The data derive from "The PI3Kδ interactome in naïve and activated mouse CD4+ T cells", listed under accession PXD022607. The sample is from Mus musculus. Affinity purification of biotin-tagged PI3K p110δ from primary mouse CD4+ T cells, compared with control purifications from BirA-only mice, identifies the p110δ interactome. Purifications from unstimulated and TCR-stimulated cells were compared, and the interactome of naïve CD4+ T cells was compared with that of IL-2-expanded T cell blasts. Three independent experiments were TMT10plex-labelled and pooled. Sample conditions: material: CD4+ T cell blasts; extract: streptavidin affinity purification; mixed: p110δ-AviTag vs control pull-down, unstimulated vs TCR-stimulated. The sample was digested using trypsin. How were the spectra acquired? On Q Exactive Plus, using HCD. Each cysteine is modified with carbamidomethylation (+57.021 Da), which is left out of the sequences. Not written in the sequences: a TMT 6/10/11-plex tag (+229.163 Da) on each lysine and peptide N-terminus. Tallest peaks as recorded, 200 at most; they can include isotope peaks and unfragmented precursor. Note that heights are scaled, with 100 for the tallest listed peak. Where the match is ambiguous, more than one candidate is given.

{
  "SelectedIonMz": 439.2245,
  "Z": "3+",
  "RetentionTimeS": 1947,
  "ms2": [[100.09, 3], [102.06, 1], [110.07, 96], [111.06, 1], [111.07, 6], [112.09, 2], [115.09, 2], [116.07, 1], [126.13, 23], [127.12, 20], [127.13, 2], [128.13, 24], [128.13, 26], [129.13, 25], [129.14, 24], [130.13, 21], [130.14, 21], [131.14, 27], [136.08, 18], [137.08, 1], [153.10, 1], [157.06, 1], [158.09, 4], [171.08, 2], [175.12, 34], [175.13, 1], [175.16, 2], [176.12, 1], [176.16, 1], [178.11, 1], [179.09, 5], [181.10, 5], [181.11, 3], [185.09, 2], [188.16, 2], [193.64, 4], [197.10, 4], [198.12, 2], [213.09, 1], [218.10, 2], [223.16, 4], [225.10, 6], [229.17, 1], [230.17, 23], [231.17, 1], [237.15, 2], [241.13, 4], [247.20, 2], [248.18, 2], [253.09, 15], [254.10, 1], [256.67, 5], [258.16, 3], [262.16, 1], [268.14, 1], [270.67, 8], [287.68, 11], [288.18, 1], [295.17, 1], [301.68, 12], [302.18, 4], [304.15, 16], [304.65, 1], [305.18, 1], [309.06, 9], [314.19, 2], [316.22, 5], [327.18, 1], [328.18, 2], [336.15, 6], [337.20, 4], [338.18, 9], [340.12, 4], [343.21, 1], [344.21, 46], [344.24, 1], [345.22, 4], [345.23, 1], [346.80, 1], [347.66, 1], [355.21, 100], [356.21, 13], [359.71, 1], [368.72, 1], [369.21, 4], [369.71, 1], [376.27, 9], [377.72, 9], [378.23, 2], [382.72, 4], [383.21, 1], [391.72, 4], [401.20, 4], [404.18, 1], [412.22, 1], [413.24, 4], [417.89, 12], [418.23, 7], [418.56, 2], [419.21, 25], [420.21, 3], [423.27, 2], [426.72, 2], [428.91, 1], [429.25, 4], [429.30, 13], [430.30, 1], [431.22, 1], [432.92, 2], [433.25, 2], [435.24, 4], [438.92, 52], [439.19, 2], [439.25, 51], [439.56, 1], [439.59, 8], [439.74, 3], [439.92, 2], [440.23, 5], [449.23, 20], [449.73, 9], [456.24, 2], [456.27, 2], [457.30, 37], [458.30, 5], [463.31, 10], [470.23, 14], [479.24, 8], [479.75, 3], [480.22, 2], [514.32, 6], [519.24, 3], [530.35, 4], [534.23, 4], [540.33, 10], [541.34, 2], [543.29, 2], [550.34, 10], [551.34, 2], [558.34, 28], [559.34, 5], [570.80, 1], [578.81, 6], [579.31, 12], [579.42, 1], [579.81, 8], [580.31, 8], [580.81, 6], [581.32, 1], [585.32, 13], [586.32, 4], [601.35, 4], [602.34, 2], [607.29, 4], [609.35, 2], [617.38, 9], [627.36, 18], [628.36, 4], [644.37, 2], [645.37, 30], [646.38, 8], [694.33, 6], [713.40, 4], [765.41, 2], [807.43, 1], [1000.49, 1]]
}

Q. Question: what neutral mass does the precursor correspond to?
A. Using (m/z − 1.00728) × 3, the mass is 1314.652 Da.

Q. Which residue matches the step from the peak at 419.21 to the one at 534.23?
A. The peaks are 115.02 apart, matching aspartate (D) with residue mass 115.03.

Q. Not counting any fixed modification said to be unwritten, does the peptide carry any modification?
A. Yes, namely oxidation on M8.

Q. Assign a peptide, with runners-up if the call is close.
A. NLTSHDPM[+15.9949]R
Match probability: 0.99
Alternatives: none

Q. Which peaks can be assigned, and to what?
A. 175.12 (y1); 419.21 (y3); 534.23 (y4); 336.15 (y5^2); 344.21 (b1); 457.30 (b2); 558.34 (b3); 645.37 (b4); 391.72 (b5^2); 449.23 (b6^2); 158.09 (y1-NH3); 258.16 (y2-CH4SO); 355.21 (y3-CH4SO); 401.20 (y3-H2O); 470.23 (y4-CH4SO); 607.29 (y5-CH4SO); 304.15 (y5-CH4SO^2); 694.33 (y6-CH4SO); 540.33 (b3-H2O); 627.36 (b4-H2O); 765.41 (b5-NH3); 382.72 (b5-H2O^2); 383.21 (b5-NH3^2); 316.22 (a1); 429.30 (a2); 530.35 (a3); 617.38 (a4); 417.89 (precursor-CH4SO^3); 185.09 (internal DP-CO); 197.10 (internal SH-CO); 213.09 (internal DP); 225.10 (internal SH); 253.09 (internal HD); 340.12 (internal SHD); 110.07 (H immonium); 112.09 (R-NH3 immonium); 230.17 (whole tag); 126.13 (reporter ion); 127.12 (reporter ion); 127.13 (reporter ion); 128.13 (reporter ion); 128.13 (reporter ion); 129.13 (reporter ion); 129.14 (reporter ion); 130.13 (reporter ion); 130.14 (reporter ion); 131.14 (reporter ion); 111.07 (H immonium M+1); 176.12 (y1 M+1); 231.17 (whole tag M+1); 254.10 (internal HD M+1); 304.65 (y5-CH4SO^2 M+1); 345.22 (b1 M+1); 356.21 (y3-CH4SO M+1); 418.23 (precursor-CH4SO^3 M+1); 418.56 (precursor-CH4SO^3 M+2); 420.21 (y3 M+1); 430.30 (a2 M+1); 449.73 (b6^2 M+1); 458.30 (b2 M+1); 541.34 (b3-H2O M+1); 559.34 (b3 M+1); 628.36 (b4-H2O M+1); 646.38 (b4 M+1)